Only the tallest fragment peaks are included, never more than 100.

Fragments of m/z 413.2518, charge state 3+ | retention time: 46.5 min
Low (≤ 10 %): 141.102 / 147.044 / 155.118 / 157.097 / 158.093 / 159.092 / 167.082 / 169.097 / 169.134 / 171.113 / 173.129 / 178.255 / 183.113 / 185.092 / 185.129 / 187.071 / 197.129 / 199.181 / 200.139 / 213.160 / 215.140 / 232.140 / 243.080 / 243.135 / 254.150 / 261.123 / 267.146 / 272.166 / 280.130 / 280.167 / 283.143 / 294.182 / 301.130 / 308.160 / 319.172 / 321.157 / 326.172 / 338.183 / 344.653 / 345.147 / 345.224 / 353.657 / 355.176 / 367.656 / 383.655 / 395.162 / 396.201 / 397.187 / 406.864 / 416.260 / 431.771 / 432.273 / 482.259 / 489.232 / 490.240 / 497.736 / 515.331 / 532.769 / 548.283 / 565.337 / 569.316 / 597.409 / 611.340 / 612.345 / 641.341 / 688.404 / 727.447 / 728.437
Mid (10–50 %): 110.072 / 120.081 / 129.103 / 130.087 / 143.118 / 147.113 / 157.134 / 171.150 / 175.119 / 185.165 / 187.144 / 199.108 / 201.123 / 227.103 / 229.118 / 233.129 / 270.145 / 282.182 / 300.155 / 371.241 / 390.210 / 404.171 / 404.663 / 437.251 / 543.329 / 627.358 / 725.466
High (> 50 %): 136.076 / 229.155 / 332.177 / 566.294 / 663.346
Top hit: VLYHQLIPVR
Est. probability: 0.99
Not ruled out: none
PTMs: none | Elemental formula: C59H96N16O13 | Calculated mass: 1236.7343 Da | Explained intensity: 17% | Bonds covered: 6 of 9 | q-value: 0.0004
Matched peaks:
175.119,y1
371.241,y3
597.409,y5
725.466,y6
431.771,y7^2+
213.160,b2
641.341,b5
158.093,y1-NH3
185.165,a2
110.072,immonium H
136.076,immonium Y

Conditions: organism=Moorella thermoacetica ATCC 39073. Recorded for this sample: strain: ATCC 39073. Enzyme used for proteolysis: trypsin. MS/MS on Orbitrap Fusion Lumos, fragmentation by HCD.